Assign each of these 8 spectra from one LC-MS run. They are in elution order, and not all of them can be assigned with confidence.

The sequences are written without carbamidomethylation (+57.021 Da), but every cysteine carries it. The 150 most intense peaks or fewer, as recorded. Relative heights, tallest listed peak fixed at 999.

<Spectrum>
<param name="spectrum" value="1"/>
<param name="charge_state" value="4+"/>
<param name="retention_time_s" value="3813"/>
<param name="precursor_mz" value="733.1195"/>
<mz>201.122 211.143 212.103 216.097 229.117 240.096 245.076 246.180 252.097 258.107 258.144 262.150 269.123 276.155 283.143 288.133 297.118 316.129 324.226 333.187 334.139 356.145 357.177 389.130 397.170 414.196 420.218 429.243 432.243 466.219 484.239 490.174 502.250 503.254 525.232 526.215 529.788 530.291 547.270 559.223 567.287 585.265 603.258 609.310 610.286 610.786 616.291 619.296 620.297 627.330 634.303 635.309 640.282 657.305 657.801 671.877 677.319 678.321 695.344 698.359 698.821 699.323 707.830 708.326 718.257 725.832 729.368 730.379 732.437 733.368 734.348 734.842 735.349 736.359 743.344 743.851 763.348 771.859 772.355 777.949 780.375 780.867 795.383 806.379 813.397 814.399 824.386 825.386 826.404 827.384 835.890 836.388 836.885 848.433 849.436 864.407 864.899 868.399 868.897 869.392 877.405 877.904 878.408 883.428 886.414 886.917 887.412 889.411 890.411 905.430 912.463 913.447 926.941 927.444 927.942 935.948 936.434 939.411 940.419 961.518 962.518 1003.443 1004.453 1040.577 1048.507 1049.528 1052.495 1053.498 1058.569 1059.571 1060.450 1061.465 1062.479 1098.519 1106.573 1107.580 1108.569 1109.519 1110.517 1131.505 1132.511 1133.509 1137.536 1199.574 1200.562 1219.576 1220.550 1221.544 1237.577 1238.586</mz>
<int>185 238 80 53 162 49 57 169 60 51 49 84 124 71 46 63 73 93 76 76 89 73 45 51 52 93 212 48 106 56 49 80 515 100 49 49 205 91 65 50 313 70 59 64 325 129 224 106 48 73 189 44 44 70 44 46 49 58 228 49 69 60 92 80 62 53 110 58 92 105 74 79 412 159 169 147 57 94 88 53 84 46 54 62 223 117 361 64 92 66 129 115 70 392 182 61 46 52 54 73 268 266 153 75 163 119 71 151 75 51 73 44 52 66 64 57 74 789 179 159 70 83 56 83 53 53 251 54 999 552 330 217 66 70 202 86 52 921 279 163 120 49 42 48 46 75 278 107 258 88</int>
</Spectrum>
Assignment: KKGDGPNEGSQTNTAGQTVPLLTSDADVK at M+1
Probability: 0.99
Chemical formula: C121H202N36O48
Organism: Mytilus edulis
Identified fragments: 246.180 y2, 432.243 y4, 547.270 y5, 634.303 y6, 735.349 y7, 848.433 y8, 961.518 y9, 1058.569 y10, 529.788 y10(2+), 429.243 b4, 826.404 b8, 883.428 b9, 1098.519 b11, 1199.574 b12, 657.305 b13(2+), 707.830 b14(2+), 743.344 b15(2+), 771.859 b16(2+), 835.890 b17(2+), 886.414 b18(2+), 935.948 b19(2+), 616.291 y6-H2O, 698.821 b14-H2O(2+), 734.842 b15-NH3(2+), 763.348 b16-NH3(2+), 827.384 b17-NH3(2+), 877.405 b18-H2O(2+), 926.941 b19-H2O(2+), 927.444 b19-NH3(2+), 269.123 int GPN, 324.226 int PLL, 389.130 int SDAD, 627.330 int PLLTSD, 530.291 y10(2+)+i, 635.309 y6+i, 657.801 b13(2+)+i, 699.323 b14-H2O(2+)+i, 708.326 b14(2+)+i, 736.359 y7+i, 743.851 b15(2+)+i, 772.355 b16(2+)+i, 836.388 b17(2+)+i, 836.885 b17(2+)+2i, 849.436 y8+i, 877.904 b18-H2O(2+)+i, 878.408 b18-H2O(2+)+2i, 886.917 b18(2+)+i, 887.412 b18(2+)+2i, 927.942 b19-NH3(2+)+i, 962.518 y9+i, 1059.571 y10+i

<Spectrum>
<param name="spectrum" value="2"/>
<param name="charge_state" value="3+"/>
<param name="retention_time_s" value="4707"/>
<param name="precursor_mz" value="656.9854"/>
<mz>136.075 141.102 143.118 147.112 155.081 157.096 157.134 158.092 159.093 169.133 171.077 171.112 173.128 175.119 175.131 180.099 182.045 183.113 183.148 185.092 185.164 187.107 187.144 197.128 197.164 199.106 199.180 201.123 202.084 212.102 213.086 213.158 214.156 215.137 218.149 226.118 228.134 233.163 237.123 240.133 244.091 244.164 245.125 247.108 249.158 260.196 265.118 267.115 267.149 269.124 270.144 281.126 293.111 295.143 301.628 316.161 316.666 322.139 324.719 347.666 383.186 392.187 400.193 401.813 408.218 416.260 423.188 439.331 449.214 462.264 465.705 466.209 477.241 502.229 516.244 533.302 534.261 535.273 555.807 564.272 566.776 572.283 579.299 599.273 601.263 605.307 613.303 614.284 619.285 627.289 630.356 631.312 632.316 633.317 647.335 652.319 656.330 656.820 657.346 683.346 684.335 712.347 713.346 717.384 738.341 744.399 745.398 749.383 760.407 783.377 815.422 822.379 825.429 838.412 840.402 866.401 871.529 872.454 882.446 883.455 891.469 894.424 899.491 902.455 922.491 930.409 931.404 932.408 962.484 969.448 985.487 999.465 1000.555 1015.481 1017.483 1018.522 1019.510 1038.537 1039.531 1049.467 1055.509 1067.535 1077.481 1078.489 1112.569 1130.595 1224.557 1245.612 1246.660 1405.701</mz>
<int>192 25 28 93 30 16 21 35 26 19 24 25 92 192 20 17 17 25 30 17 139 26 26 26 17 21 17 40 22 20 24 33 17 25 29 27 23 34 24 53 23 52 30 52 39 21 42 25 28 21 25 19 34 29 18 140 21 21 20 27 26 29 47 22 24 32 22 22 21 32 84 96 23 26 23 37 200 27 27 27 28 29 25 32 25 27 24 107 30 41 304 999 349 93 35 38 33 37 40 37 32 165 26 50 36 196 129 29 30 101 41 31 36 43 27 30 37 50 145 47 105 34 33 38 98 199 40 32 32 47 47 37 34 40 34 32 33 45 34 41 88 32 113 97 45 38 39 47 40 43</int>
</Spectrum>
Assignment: DQRPQSAM[+15.9949]FFLPGNTSR at M+1
Probability: 0.99
Chemical formula: C84H130N26O27S
Organism: Mytilus edulis
Identified fragments: 175.119 y1, 477.241 y4, 534.261 y5, 631.312 y6, 316.161 y6(2+), 744.399 y7, 891.469 y8, 1038.537 y9, 244.091 b2, 400.193 b3, 712.347 b6, 783.377 b7, 392.187 b7(2+), 930.409 b8, 465.705 b8(2+), 1077.481 b9, 1224.557 b10, 158.092 y1-NH3, 245.125 y2-NH3, 516.244 y5-H2O, 613.303 y6-H2O, 614.284 y6-NH3, 347.666 b6-H2O(2+), 383.186 b7-H2O(2+), 155.081 int PG, 226.118 int PQ, 267.149 int FF-CO, 269.124 int PGN, 295.143 int FF, 316.666 y6(2+)+i, 466.209 b8(2+)+i, 632.316 y6+i, 633.317 y6+2i, 713.346 b6+i, 745.398 y7+i, 1039.531 y9+i, 1078.489 b9+i

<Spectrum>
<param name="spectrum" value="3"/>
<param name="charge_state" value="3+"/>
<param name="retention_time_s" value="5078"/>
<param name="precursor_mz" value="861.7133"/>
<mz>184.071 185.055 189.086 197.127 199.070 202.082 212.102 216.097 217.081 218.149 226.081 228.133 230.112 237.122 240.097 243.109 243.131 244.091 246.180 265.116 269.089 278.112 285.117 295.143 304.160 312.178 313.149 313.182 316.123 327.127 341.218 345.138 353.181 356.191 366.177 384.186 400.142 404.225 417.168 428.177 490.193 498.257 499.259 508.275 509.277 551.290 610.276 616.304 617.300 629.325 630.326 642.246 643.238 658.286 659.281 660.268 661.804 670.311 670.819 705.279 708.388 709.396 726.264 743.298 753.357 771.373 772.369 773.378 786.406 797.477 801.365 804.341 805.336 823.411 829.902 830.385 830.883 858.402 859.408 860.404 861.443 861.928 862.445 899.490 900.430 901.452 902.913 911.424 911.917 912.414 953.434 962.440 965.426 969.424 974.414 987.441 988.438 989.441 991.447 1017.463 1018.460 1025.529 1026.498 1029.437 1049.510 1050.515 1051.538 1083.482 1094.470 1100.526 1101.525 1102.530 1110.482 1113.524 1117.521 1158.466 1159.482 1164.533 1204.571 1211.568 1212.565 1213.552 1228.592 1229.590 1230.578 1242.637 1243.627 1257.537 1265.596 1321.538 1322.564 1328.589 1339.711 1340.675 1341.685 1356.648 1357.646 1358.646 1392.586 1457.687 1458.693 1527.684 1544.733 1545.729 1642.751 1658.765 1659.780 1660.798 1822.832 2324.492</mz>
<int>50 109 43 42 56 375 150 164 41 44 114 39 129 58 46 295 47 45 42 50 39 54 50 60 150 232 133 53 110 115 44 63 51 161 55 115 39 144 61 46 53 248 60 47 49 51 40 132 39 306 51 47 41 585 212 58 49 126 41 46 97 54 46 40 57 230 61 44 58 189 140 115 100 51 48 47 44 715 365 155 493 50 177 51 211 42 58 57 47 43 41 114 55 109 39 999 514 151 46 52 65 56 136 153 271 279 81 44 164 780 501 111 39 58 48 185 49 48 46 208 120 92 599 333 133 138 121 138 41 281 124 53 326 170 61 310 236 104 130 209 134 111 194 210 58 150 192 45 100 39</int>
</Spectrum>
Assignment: NSNTDQTYNSTQQLESLCWHR at M+1
Probability: 0.85
Also possible: NSNTDQTYN[+0.9840]STQQLESLCWHR, probability 0.15
A deamidated peptide is hard to tell from a heavier isotope of the unmodified one.
Chemical formula: C106H160N34O40S
Identified fragments for the first candidate: 312.178 y2, 498.257 y3, 658.286 y4, 771.373 y5, 858.402 y6, 987.441 y7, 1100.526 y8, 1228.592 y9, 1356.648 y10, 1457.687 y11, 1544.733 y12, 1658.765 y13, 829.902 y13(2+), 911.424 y14(2+), 1083.482 y17(2+), 202.082 b2, 316.123 b3, 417.168 b4, 660.268 b6, 969.424 y7-H2O, 1211.568 y9-NH3, 670.311 y10-NH3(2+), 1527.684 y12-NH3, 902.913 y14-NH3(2+), 953.434 y15-NH3(2+), 1017.463 y16-NH3(2+), 184.071 b2-H2O, 185.055 b2-NH3, 400.142 b4-NH3, 642.246 b6-H2O, 643.238 b6-NH3, 743.298 b7-H2O, 189.086 int ST, 199.070 int TD-H2O, 212.102 int QT-H2O, 216.097 int NT, 217.081 int TD, 230.112 int QT, 237.122 int TY-CO, 244.091 int DQ, 265.116 int TY, 278.112 int YN, 327.127 int TDQ-H2O, 345.138 int TDQ, 490.193 int ESLC, 313.182 y2+i, 499.259 y3+i, 670.819 y10-NH3(2+)+i, 859.408 y6+i, 860.404 y6+2i, 988.438 y7+i, 989.441 y7+2i, 1101.525 y8+i, 1102.530 y8+2i, 1212.565 y9-NH3+i, 1229.590 y9+i, 1357.646 y10+i, 1358.646 y10+2i, 1458.693 y11+i, 1545.729 y12+i, 1659.780 y13+i

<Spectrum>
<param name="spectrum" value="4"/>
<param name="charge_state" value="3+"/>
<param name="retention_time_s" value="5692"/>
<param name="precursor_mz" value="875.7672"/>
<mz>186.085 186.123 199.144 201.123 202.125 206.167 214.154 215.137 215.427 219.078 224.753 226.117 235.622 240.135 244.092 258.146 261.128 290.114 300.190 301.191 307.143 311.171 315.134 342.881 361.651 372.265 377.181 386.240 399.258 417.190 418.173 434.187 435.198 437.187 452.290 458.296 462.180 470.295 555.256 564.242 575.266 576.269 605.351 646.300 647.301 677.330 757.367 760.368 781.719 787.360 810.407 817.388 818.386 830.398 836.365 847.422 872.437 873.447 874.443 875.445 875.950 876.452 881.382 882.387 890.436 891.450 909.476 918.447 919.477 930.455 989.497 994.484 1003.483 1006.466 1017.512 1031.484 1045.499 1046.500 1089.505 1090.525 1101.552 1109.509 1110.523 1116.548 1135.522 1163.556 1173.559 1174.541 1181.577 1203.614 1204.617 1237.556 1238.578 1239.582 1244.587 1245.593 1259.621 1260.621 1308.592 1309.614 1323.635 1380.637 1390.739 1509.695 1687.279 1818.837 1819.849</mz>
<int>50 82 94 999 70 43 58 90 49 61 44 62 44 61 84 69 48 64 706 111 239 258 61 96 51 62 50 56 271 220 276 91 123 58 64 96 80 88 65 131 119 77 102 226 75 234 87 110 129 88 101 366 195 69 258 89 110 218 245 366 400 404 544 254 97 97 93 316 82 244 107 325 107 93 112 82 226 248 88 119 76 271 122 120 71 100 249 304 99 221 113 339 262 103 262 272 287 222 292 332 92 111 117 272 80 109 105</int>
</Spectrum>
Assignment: SIVVASGKPGCFIAGADIGM[+15.9949]LEQCK at M+1
Probability: 0.99
Chemical formula: C112H186N30O36S3
Organism: Mytilus edulis
Identified fragments: 307.143 y2, 435.198 y3, 564.242 y4, 677.330 y5, 881.382 y7, 555.256 y9(2+), 1237.556 y11, 1308.592 y12, 201.123 b2, 300.190 b3, 399.258 b4, 470.295 b5, 1203.614 b12, 290.114 y2-NH3, 417.190 y3-H2O, 418.173 y3-NH3, 760.368 y6-CH4SO, 817.388 y7-CH4SO, 1045.499 y9-CH4SO, 1173.559 y11-CH4SO, 1244.587 y12-CH4SO, 1818.837 y17-CH4SO, 452.290 b5-H2O, 240.135 int VAS-H2O, 244.092 int GAD, 258.146 int VAS, 462.180 int PGCF, 575.266 int PGCFI, 646.300 int PGCFIA, 202.125 b2+i, 301.191 b3+i, 576.269 int PGCFI+i, 647.301 int PGCFIA+i, 818.386 y7-CH4SO+i, 882.387 y7+i, 1046.500 y9-CH4SO+i, 1204.617 b12+i, 1245.593 y12-CH4SO+i, 1819.849 y17-CH4SO+i

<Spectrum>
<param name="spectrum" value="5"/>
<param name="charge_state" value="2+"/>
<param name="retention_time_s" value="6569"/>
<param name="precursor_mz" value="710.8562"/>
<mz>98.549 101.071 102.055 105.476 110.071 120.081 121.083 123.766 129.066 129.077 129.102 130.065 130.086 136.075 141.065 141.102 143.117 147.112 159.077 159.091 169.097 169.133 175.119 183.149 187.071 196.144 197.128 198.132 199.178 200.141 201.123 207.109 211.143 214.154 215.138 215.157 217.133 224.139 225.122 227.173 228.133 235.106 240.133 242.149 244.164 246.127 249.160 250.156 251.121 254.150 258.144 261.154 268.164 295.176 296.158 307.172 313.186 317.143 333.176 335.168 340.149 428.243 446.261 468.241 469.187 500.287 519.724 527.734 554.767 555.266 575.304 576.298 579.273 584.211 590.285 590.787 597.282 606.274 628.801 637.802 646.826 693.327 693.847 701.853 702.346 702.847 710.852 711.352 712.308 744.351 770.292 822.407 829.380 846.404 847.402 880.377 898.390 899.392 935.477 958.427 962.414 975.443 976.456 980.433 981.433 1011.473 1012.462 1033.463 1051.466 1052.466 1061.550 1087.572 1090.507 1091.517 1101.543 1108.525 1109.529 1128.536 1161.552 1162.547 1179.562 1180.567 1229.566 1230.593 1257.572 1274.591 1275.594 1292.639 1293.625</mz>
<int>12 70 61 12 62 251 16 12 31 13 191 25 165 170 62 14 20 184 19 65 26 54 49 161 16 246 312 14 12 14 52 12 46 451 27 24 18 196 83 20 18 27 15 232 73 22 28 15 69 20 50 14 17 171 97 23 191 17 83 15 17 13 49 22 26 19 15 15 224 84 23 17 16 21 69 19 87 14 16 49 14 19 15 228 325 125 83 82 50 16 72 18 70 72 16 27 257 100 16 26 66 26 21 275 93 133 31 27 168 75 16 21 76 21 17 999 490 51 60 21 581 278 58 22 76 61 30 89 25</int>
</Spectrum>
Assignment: QLAPIWDELGEK and a sodium ion in place of a proton (+21.982 Da), position not fixed by the fragments
Probability: 0.90
Organism: Mytilus edulis
Identified fragments: 147.112 y1, 333.176 y3, 446.261 y4, 575.304 y5, 898.390 y7, 1011.473 y8, 1108.525 y9, 554.767 y9(2+), 1179.562 y10, 590.285 y10(2+), 1292.639 y11, 646.826 y11(2+), 242.149 b2, 313.186 b3, 846.404 b7, 975.443 b8, 1274.591 b11, 129.102 y1-H2O, 130.086 y1-NH3, 258.144 y2-H2O, 880.377 y7-H2O, 1090.507 y9-H2O, 1161.552 y10-H2O, 224.139 b2-H2O, 225.122 b2-NH3, 295.176 b3-H2O, 296.158 b3-NH3, 829.380 b7-NH3, 958.427 b8-NH3, 1128.536 b10-NH3, 1257.572 b11-NH3, 101.071 a1, 214.154 a2, 701.853 prec-H2O(2+), 702.346 prec-NH3(2+), 710.852 prec(2+), 141.102 int AP-CO, 159.077 int GE-CO, 169.097 int AP, 183.149 int PI-CO, 187.071 int GE, 211.143 int PI, 102.055 immonium E, 159.091 immonium W, 215.157 a2+i, 555.266 y9(2+)+i, 590.787 y10(2+)+i, 702.847 prec-NH3(2+)+i, 711.352 prec(2+)+i, 847.402 b7+i, 899.392 y7+i, 1091.517 y9-H2O+i, 1109.529 y9+i, 1162.547 y10-H2O+i, 1180.567 y10+i, 1275.594 b11+i

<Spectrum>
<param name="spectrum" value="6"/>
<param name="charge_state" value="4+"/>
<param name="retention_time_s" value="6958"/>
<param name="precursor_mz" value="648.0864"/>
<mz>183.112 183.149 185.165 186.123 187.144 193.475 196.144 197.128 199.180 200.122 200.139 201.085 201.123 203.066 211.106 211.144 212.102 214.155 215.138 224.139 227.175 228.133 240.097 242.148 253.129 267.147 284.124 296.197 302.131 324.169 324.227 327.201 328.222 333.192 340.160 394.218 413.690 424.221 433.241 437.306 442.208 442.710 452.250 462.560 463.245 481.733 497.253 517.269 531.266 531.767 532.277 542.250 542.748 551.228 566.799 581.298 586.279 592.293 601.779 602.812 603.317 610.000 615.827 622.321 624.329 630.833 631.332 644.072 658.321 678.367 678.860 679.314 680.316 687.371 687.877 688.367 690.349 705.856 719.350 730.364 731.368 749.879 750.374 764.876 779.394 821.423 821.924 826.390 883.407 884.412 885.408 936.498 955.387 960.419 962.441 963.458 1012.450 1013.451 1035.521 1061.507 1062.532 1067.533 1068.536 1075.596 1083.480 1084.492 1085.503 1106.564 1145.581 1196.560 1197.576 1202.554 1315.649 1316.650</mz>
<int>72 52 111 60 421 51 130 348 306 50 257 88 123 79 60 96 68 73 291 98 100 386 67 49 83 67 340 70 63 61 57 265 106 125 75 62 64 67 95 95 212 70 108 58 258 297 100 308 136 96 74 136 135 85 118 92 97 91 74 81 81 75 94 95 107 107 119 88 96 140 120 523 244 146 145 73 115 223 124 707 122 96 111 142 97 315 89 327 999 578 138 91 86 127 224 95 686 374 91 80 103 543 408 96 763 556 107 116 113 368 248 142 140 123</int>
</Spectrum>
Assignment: QLLDEHKDVVTLLAEGFSECRK at M+2
Probability: 0.90
Chemical formula: C112H183N31O37S
Identified fragments: 463.245 y3, 592.293 y4, 679.314 y5, 340.160 y5(2+), 826.390 y6, 413.690 y6(2+), 883.407 y7, 442.208 y7(2+), 1012.450 y8, 1083.480 y9, 542.250 y9(2+), 1196.560 y10, 705.856 y12(2+), 242.148 b2, 224.139 b2-H2O, 452.250 b4-H2O, 581.298 b5-H2O, 719.350 b6-NH3, 424.221 b7-NH3(2+), 962.441 b8-NH3, 481.733 b8-NH3(2+), 1061.507 b9-NH3, 531.266 b9-NH3(2+), 630.833 b11-H2O(2+), 631.332 b11-NH3(2+), 687.371 b12-H2O(2+), 214.155 a2, 328.222 int TLL, 442.710 y7(2+)+i, 531.767 b9-NH3(2+)+i, 542.748 y9(2+)+i, 680.316 y5+i, 687.877 b12-H2O(2+)+i, 884.412 y7+i, 885.408 y7+2i, 1013.451 y8+i, 1084.492 y9+i, 1085.503 y9+2i

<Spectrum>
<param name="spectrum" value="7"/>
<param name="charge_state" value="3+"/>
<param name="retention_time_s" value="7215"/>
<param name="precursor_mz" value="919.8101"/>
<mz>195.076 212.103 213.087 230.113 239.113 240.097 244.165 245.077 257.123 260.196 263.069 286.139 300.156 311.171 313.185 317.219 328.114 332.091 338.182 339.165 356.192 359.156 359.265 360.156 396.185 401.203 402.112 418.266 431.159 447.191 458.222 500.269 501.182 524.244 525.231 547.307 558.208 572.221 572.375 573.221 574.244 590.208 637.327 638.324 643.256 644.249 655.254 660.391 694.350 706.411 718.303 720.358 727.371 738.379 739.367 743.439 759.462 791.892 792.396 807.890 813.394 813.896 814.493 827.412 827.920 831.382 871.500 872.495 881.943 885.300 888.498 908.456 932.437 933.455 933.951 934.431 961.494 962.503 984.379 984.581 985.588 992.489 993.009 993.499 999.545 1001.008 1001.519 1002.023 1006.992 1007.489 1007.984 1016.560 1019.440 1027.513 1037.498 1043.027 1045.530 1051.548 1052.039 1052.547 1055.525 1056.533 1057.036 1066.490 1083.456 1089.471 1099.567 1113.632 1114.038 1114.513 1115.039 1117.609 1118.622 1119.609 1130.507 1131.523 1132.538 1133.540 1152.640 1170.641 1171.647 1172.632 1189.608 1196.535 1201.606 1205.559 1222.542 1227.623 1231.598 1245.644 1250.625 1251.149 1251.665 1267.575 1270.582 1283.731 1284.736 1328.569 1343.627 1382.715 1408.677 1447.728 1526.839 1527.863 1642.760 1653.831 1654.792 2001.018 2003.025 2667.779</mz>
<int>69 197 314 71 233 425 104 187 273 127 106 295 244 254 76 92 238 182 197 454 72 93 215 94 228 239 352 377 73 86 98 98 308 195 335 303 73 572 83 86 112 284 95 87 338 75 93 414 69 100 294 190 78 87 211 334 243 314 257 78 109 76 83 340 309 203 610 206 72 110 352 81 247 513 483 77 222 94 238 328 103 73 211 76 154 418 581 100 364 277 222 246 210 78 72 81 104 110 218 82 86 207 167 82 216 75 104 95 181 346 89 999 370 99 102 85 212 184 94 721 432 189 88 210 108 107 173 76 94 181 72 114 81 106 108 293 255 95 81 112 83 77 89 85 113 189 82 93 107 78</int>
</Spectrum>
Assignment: QQVGELTPDDFDKLGELGAGNGGVVLK at M+1
Probability: 0.99
Chemical formula: C120H194N32O42
Identified fragments: 260.196 y2, 359.265 y3, 572.375 y6, 743.439 y8, 871.500 y10, 984.581 y11, 1113.632 y12, 1170.641 y13, 1283.731 y14, 706.411 y15(2+), 1526.839 y16, 2001.018 y20, 1001.008 y20(2+), 1051.548 y21(2+), 257.123 b2, 356.192 b3, 1152.640 y13-H2O, 992.489 y20-NH3(2+), 1043.027 y21-NH3(2+), 1099.567 y22-NH3(2+), 239.113 b2-H2O, 240.097 b2-NH3, 338.182 b3-H2O, 339.165 b3-NH3, 396.185 b4-NH3, 524.244 b5-H2O, 525.231 b5-NH3, 637.327 b6-H2O, 738.379 b7-H2O, 739.367 b7-NH3, 1328.569 b12-NH3, 813.394 b15-H2O(2+), 286.139 int VGE, 300.156 int GEL, 313.185 int GGVV, 328.114 int PDD, 401.203 int GELT, 590.208 int PDDFD, 718.303 int PDDFDK, 813.896 b15-H2O(2+)+i, 985.588 y11+i, 1171.647 y13+i, 1284.736 y14+i

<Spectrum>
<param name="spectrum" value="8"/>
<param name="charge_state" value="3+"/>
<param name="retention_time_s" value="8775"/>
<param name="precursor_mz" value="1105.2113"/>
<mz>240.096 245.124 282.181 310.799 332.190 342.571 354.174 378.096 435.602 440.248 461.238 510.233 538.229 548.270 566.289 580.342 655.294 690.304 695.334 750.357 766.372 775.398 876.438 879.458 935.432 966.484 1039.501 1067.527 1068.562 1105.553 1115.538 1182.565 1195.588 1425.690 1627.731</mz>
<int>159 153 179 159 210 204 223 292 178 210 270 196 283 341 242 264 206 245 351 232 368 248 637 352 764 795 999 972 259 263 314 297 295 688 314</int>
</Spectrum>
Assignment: GNTVLLPANTGDVSSM[+15.9949]VSQAMAIYTNLSEANK at M+1
Probability: 0.50
Also possible: GNTVLLPANTGDVSSMVSQAM[+15.9949]AIYTNLSEANK at M+1, probability 0.05
The fragments leave the site open.
Identified fragments for the first candidate: 332.190 y3, 461.238 y4, 548.270 y5, 775.398 y7, 876.438 y8, 1039.501 y9, 1425.690 y13, 935.432 y17-NH3(2+), 354.174 b4-H2O, 580.342 b6-H2O, 245.124 a3, 282.181 int LPA

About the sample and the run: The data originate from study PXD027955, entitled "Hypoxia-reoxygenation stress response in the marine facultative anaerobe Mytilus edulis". The sample was prepared from Mytilus edulis. Peptides were produced with trypsin as the protease. Analysis was carried out on Q Exactive.